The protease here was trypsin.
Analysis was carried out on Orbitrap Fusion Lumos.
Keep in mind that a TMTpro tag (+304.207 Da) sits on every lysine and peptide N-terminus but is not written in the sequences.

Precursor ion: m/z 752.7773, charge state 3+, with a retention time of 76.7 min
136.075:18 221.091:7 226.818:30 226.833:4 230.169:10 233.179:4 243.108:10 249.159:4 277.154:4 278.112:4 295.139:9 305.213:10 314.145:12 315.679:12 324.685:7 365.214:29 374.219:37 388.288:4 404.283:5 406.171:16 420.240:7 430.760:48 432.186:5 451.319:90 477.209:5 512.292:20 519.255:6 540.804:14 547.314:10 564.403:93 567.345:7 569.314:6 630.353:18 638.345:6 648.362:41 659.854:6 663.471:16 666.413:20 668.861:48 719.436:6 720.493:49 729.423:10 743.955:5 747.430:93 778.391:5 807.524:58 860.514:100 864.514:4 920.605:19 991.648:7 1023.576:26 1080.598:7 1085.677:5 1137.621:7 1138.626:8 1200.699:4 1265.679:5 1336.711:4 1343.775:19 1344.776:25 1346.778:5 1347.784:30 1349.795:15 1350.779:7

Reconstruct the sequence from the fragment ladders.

Precursor at m/z 752.7773 and 3+, hence neutral mass 2255.310 Da.

The y ladder begins at 19.018 (water plus a proton) and is read from the C-terminus:
y1 451.319: +432.301 = K(+304.21)
y2 564.403: +113.084 = L/I
y3 663.471: +99.068 = V
y4 720.493: +57.022 = G
y5 807.524: +87.031 = S
y6 920.605: +113.081 = L/I
y7 991.648: +71.043 = A
Gap between the last y ion and the whole peptide (MH+): 1264.67 = a gap (residues unknown)

b ladder, read from the N-terminal end, beginning with a proton (1.007):
b? 547.314: +546.307 = a gap consistent with N + Q, after taking off the terminal +304.21
b? 648.362: +101.048 = T
b? 747.430: +99.068 = V
b? 860.514: +113.084 = L/I
b? 1023.576: +163.062 = Y
b? 1080.598: +57.022 = G
b? 1137.621: +57.023 = G
b? 1265.679: +128.058 = Q
b? 1336.711: +71.032 = A

The steps fix {546.307}TVLYGGQALSGVLK, where a mass stands for residues that they leave open. Each L may be isoleucine.

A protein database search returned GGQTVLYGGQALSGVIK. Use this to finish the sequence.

546.307 Da is (+304.21)-GGQ, whose residues add up to 546.309.
Its calculated mass is 2255.313 Da, and the precursor gives 2255.310.

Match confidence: very strong, 99%
Explained peaks:
- imm. Y, 136.075
- int(YG), 221.091
- int(GGQ), 243.108
- int(LY-CO), 249.159
- int(LY), 277.154
- int(YGG), 278.112
- whole tag, 305.213
- int(GGQA), 314.145
- int(YGGQ), 406.171
- y1, 451.319
- b3, 547.314
- y2, 564.403
- b4-H2O, 630.353
- b4, 648.362
- y3, 663.471
- a5, 719.436
- y4, 720.493
- b5-H2O, 729.423
- b5, 747.430
- y5, 807.524
- b6, 860.514
- y6, 920.605
- y7, 991.648
- b7, 1023.576
- b8, 1080.598
- b9, 1137.621
- b9 M+1, 1138.626
- b10, 1265.679
- b11, 1336.711